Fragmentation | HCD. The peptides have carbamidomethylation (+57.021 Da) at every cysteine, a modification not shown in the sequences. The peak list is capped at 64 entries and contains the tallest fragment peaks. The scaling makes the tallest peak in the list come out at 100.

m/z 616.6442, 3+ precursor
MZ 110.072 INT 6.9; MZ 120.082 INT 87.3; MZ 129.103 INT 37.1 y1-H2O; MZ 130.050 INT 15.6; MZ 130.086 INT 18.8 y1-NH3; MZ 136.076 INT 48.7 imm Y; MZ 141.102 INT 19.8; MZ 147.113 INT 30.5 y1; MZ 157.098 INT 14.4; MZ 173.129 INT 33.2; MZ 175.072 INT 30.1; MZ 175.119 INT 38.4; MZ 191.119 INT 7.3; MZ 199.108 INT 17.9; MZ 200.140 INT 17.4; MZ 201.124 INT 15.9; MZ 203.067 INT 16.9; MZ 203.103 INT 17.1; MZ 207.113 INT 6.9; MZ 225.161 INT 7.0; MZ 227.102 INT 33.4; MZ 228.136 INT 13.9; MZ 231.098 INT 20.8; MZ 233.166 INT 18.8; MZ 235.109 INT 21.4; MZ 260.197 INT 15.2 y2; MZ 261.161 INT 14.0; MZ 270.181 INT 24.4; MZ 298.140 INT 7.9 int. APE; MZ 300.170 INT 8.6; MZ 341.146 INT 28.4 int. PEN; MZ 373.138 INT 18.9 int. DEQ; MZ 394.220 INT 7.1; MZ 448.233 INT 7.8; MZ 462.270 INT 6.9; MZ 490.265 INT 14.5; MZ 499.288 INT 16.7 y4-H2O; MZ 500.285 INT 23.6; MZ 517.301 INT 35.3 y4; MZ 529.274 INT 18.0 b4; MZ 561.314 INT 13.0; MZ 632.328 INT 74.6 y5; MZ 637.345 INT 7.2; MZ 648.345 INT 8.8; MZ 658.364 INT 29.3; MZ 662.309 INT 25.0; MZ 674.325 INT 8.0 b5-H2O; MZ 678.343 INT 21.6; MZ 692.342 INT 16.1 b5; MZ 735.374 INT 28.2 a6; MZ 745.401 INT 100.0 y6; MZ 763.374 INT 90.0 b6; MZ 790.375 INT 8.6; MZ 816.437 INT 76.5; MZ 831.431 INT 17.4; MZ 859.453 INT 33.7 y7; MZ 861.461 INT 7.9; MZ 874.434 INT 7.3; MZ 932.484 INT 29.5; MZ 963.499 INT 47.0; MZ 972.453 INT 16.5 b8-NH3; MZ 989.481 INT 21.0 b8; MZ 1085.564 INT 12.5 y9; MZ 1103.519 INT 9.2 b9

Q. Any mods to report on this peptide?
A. Yes, namely carbamylation on the N-terminus and deamidation on Q1.

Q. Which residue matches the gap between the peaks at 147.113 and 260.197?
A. A gap of 113.084 fits leucine or isoleucine (L/I), residue mass 113.084.

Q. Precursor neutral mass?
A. 1846.911 Da, which is the difference m/z − 1.00728 multiplied by 3.

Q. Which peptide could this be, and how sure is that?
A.
1) (+43.01)-Q(+0.98)LDKYAPENLDEQIK (90%)

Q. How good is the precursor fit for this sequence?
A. With a calculated m/z of 616.6389, the error comes to +8.6 ppm.